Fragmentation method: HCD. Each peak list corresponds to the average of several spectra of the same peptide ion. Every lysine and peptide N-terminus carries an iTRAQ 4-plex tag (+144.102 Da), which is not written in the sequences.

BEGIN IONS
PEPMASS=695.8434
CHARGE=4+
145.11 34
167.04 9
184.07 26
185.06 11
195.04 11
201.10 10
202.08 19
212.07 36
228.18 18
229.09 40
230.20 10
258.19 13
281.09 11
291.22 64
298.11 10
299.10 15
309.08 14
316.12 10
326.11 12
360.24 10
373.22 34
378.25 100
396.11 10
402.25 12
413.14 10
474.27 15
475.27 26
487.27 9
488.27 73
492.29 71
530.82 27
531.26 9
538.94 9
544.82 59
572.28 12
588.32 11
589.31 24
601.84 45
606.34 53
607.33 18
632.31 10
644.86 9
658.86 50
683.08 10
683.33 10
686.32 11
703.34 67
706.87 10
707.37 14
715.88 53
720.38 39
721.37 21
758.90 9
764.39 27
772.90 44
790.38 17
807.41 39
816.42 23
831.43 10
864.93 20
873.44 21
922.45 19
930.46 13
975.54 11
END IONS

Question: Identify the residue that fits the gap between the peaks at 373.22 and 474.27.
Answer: The match is threonine (T): gap 101.05, residue mass 101.05.

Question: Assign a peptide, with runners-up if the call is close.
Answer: IDTNDKINNNNSNNNSNNNSK (prob. 99%)

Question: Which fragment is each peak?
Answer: 145.11: cleaved tag, 184.07: internal-NS-H2O, 201.10: internal-NN-CO, 202.08: internal-NS, 229.09: internal-NN, 230.20: a1, 258.19: b1, 291.22: y1, 298.11: internal-NNS-H2O, 316.12: internal-NNS, 360.24: y2-H2O, 373.22: b2, 378.25: y2, 474.27: b3, 475.27: y3-NH3, 488.27: b6²⁺, 492.29: y3, 544.82: b7²⁺, 588.32: b4, 589.31: y4-NH3, 601.84: b8²⁺, 606.34: y4, 607.33: y4 isotope, 658.86: b9²⁺, 686.32: b5-NH3, 703.34: b5, 706.87: b10-H2O²⁺, 707.37: b10-NH3²⁺, 715.88: b10²⁺, 720.38: y5, 721.37: y5 isotope, 764.39: b11-NH3²⁺, 772.90: b11²⁺, 790.38: y6-NH3, 807.41: y6, 816.42: b12²⁺, 864.93: b13-NH3²⁺, 873.44: b13²⁺, 930.46: b14²⁺, 975.54: b6

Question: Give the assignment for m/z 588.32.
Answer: The annotation at m/z 588.32 is b4, which stands for the first 4 residues (IDTN), charge 1+.

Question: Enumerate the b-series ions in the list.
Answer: b1, b2, b3, b4, b5, b6, b7, b8, b9, b10, b11, b12, b13 and b14.